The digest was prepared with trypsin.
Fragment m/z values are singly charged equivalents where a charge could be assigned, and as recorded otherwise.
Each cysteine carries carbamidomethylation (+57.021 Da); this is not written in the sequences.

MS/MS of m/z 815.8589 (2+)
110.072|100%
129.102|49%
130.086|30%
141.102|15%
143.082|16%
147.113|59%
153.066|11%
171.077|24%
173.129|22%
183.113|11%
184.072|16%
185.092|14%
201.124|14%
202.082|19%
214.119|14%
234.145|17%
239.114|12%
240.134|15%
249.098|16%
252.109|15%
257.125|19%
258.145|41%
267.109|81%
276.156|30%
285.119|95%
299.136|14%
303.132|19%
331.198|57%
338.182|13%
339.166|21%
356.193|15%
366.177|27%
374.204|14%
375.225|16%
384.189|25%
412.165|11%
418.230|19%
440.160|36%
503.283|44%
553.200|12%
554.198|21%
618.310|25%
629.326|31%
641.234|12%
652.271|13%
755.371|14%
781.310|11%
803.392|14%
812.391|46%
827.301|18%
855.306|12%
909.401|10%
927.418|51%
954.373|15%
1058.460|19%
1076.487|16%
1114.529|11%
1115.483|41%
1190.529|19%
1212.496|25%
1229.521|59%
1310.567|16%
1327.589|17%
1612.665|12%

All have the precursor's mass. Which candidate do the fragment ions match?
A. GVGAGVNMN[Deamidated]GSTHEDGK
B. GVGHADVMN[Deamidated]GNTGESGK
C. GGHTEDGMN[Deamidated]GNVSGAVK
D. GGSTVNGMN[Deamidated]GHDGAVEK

D
Match counts for b and y ions: 2 for A, 2 for B, 2 for C and 13 for D.

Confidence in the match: 99%
Ion assignments: imm H 110.072, y1-18 129.102, y1-17 130.086, y1 147.113, int TV-28 173.129, int TV-18 183.113, b3-18 184.072, int TV 201.124, b3 202.082, int VN 214.119, y2-18 258.145, y2 276.156, b4-18 285.119, b4 303.132, y3 375.225, b5-18 384.189, y5 503.283, y6 618.310, y7 755.371, y8 812.391, y9-18 909.401, y9 927.418, y10 1058.460, y11 1115.483, y12-17 1212.496, y12 1229.521